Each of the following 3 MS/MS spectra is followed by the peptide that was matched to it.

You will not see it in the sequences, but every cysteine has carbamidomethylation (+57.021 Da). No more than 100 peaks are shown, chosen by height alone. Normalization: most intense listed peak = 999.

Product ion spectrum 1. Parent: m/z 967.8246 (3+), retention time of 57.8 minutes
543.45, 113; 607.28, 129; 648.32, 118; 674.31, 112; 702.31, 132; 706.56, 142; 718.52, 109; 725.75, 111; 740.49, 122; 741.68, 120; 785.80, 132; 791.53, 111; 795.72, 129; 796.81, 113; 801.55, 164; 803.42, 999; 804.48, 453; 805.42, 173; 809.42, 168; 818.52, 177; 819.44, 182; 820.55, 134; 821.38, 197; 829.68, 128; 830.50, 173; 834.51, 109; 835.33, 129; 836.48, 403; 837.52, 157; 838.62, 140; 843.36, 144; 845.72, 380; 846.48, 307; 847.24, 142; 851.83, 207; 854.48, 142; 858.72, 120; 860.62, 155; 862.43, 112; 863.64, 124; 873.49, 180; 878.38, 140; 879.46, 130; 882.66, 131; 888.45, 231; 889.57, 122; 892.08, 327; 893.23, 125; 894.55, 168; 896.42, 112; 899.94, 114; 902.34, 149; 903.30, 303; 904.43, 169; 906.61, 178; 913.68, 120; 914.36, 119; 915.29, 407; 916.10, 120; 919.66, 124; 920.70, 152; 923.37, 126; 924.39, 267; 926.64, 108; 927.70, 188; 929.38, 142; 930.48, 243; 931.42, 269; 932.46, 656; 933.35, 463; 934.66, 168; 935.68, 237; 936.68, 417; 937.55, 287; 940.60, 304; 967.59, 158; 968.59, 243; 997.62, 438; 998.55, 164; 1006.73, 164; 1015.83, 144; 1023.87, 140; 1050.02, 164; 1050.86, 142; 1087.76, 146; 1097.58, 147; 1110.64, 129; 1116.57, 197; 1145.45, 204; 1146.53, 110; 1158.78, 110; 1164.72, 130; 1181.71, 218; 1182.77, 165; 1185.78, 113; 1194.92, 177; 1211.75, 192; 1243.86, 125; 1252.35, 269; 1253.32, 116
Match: DLGIDVDKQLNPNGGAIALGHPVGASGCR (99%)
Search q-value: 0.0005
Peaks accounted for: y(6)+ = 607.28, y(7)+ +V = 706.56, y(8)+ +P = 803.42, y(9)+ +H = 940.60, y(10)+ +G = 997.62, y(11)+ +L = 1110.64, y(12)+ +A = 1181.71, y(19)++ = 903.30, y(21)++ +QL = 1023.87, y(22)++ +K = 1087.76, y(23)++ +D = 1145.45, y(24)++ +V = 1194.92, y(25)++ +D = 1252.35, y(27)+++ +GI = 892.08, b(10)+ = 1097.58, b(11)+ +N = 1211.75, y(16)++ or b(14)++ = 740.49, y(10)+ M+1 = 998.55, y(12)+ M+1 = 1182.77

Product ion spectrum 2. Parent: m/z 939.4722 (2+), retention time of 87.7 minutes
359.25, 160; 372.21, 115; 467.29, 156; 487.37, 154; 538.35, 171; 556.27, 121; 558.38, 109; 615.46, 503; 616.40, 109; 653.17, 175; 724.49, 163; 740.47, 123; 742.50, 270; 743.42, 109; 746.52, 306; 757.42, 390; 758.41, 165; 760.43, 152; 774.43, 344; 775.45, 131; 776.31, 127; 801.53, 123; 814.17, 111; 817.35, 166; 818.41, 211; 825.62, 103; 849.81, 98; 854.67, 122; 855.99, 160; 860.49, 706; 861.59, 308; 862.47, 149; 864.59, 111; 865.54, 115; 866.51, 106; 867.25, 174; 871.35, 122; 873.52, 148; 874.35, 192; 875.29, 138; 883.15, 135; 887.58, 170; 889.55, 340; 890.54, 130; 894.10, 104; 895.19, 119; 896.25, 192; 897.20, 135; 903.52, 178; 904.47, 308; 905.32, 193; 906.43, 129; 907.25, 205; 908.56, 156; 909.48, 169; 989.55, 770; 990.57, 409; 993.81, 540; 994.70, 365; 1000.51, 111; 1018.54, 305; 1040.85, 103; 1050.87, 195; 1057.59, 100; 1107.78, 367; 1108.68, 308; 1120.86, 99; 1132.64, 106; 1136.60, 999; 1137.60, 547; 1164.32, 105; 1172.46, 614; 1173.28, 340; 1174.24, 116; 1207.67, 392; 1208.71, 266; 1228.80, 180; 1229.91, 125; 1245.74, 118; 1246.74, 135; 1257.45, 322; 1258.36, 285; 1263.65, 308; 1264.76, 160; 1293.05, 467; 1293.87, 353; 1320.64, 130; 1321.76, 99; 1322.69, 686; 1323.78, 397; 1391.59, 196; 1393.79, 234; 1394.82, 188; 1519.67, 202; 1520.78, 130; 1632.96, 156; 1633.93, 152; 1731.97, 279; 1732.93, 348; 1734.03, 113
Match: EIELADAFENMGAQLVK (99%)
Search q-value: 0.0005
Peaks accounted for: y(3)+ +LVK = 359.25, y(4)+ +Q = 487.37, y(5)+ +A = 558.38, y(6)+ +G = 615.46, y(7)+ +M = 746.52, y(8)+ +N = 860.49, y(9)+ +E = 989.55, y(10)+ +F = 1136.60, y(11)+ +A = 1207.67, y(12)+ +D = 1322.69, y(13)+ +A = 1393.79, y(15)++ +EL = 818.41, b(3)+ +EIE = 372.21, b(5)+ +LA = 556.27, b(7)+ +DA = 742.50, b(8)+ +F = 889.55, b(9)+ +E = 1018.54, b(10)+ +N = 1132.64, b(11)+ +M = 1263.65, b(12)+ +G = 1320.64, b(13)+ +A = 1391.59, b(14)+ +Q = 1519.67, b(4)-H2O+ = 467.29, b(5)-H2O+ = 538.35, b(7)-H2O+ = 724.49, b(9)-H2O+ = 1000.51, b(16)+ or y(16)-NH3+ = 1731.97, y(6)+ M+1 = 616.40, b(7)+ M+1 = 743.42, y(8)+ M+1 = 861.59, b(8)+ M+1 = 890.54, y(9)+ M+1 = 990.57, y(10)+ M+1 = 1137.60, y(11)+ M+1 = 1208.71, b(11)+ M+1 = 1264.76, b(12)+ M+1 = 1321.76, y(12)+ M+1 = 1323.78, y(13)+ M+1 = 1394.82, b(14)+ M+1 = 1520.78

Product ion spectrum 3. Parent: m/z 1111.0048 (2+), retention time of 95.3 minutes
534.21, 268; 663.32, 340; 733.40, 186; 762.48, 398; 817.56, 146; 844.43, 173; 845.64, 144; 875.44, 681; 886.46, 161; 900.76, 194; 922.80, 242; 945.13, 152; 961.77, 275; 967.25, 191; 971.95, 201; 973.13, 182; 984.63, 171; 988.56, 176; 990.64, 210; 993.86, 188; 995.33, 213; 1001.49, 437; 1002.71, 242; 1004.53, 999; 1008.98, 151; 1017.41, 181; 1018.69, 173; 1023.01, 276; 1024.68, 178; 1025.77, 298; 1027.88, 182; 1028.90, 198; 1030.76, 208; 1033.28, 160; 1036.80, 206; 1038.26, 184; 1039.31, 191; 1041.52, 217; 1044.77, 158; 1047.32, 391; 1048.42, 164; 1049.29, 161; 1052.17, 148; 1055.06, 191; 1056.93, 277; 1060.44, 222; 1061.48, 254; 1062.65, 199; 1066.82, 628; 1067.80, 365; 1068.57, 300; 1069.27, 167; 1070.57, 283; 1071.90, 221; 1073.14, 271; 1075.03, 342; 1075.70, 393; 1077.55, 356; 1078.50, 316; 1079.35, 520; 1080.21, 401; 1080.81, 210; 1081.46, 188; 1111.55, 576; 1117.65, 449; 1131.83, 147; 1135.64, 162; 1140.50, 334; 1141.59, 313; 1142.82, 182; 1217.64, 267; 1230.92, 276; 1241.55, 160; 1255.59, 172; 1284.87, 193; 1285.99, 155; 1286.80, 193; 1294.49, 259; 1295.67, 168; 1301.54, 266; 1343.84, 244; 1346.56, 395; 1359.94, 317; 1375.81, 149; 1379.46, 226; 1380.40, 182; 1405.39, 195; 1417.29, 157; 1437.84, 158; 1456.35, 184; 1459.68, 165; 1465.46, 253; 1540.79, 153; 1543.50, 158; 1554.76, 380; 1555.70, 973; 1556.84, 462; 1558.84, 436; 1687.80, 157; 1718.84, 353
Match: CDQVDDEELLELVEMEVR (99%)
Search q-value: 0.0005
Peaks accounted for: y(4)+ = 534.21, y(5)+ +E = 663.32, y(6)+ +V = 762.48, y(7)+ +L = 875.44, y(8)+ +E = 1004.53, y(9)+ +L = 1117.65, y(14)+ = 1718.84, b(6)+ = 733.40, b(10)+ = 1217.64, b(11)+ +E = 1346.56, b(12)+ +L = 1459.68, b(13)+ +V = 1558.84, b(14)+ +E = 1687.80, b(13)-H2O+ = 1540.79

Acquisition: Sample details: organism: Mus musculus gut microbiota; material: stool; treatment: 15N-labelled diet; mixture: labelled sample plus unlabelled day 0 reference. The proteins had been digested by trypsin. The instrument was LTQ Orbitrap Elite, and the fragmentation method was CID. The fragment scans are low resolution (about ±0.5 m/z).